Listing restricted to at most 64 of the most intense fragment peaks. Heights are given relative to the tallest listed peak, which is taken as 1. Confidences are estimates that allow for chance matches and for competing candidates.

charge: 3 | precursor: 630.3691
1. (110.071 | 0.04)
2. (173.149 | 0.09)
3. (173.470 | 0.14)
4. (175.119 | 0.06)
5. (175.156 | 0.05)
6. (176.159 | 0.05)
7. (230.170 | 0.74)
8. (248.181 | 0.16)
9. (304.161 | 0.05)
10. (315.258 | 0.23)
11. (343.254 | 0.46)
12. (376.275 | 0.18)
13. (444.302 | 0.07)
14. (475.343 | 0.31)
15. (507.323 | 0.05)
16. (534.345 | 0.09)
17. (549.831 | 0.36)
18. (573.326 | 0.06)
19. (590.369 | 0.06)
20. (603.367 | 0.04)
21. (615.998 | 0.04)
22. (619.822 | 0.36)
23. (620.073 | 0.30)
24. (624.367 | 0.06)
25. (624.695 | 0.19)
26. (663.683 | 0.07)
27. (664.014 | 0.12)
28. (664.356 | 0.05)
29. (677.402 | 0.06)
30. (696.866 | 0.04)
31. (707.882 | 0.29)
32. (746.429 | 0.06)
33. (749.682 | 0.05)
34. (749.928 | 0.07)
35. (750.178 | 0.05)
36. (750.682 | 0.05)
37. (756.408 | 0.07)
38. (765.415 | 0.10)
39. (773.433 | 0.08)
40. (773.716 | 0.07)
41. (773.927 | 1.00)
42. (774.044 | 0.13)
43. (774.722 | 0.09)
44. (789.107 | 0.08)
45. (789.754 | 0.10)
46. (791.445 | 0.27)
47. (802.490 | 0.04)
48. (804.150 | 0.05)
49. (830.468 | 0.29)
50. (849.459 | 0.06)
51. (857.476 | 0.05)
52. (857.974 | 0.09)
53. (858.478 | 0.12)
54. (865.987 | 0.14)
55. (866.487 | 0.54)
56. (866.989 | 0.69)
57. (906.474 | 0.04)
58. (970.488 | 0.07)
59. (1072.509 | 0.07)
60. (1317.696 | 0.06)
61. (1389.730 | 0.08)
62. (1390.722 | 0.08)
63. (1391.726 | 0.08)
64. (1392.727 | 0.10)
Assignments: 230.17 [tag ion], 315.26 [a1], 343.25 [b1], 376.28 [y1], 475.34 [y2], 549.83 [b5++], 590.37 [y3], 624.37 [prec-H2O+++], 624.70 [prec-NH3+++], 677.40 [y4], 707.88 [b8++], 756.41 [internal-PK(tmt)E(cam)D], 765.42 [y9-NH3++], 773.43 [y5-H2O], 773.93 [y9++], 791.45 [y5], 906.47 [y6]
Proposed sequence: (tmt)-IPK(tmt)E(cam)DNSDVK(tmt)
Certainty: medium, 70%

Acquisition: The material is from Thermochaetoides thermophila. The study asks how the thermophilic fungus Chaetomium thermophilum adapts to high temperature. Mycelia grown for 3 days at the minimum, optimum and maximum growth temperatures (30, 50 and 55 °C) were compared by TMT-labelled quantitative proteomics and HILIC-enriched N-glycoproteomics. Recorded for this sample: strain: CGMCC 3.17990; material: mycelium; medium: CCM medium; time: 3 days growth; temperature: 30, 50 and 55 °C mixed in one TMT set; fraction: 13. Protein cleavage by trypsin. Instrument = Q Exactive Plus; fragmentation = HCD.